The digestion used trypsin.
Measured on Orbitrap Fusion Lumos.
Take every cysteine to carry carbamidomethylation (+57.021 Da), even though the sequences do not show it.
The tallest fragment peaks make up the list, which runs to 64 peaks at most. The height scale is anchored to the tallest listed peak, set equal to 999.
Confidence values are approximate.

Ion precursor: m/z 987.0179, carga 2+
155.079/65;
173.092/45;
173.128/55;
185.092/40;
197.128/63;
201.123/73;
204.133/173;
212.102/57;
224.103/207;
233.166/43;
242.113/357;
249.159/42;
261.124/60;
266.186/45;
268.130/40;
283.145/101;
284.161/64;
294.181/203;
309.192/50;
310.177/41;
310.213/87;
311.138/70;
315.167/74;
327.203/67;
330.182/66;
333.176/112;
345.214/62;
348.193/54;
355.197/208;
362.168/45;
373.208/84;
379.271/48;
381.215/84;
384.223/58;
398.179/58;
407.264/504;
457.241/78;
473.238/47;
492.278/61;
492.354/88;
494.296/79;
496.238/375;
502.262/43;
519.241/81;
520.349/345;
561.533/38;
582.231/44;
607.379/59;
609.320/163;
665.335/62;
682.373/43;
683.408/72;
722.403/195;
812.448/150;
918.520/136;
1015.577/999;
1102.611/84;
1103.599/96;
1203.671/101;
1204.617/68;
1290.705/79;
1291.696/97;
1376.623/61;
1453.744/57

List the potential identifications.
#1 ATSLFYSTSPPVLIYEGK (0.99)

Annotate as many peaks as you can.
204.133 (y2) | 333.176 (y3) | 496.238 (y4) | 609.320 (y5) | 722.403 (y6) | 918.520 (y8) | 1015.577 (y9) | 1102.611 (y10) | 1203.671 (y11) | 1290.705 (y12) | 1453.744 (y13) | 173.092 (b2) | 373.208 (b4) | 315.167 (y3-H2O) | 155.079 (b2-H2O) | 242.113 (b3-H2O) | 355.197 (b4-H2O) | 502.262 (b5-H2O) | 665.335 (b6-H2O) | 345.214 (a4) | 173.128 (internal SL-CO) | 185.092 (internal SP) | 197.128 (internal PV) | 201.123 (internal SL) | 283.145 (internal FY-CO) | 294.181 (internal PPV) | 310.213 (internal PVL) | 311.138 (internal FY) | 330.182 (internal SLF-H2O) | 348.193 (internal SLF) | 381.215 (internal SPPV) | 407.264 (internal PPVL) | 520.349 (internal PPVLI) | 683.408 (internal PPVLIY)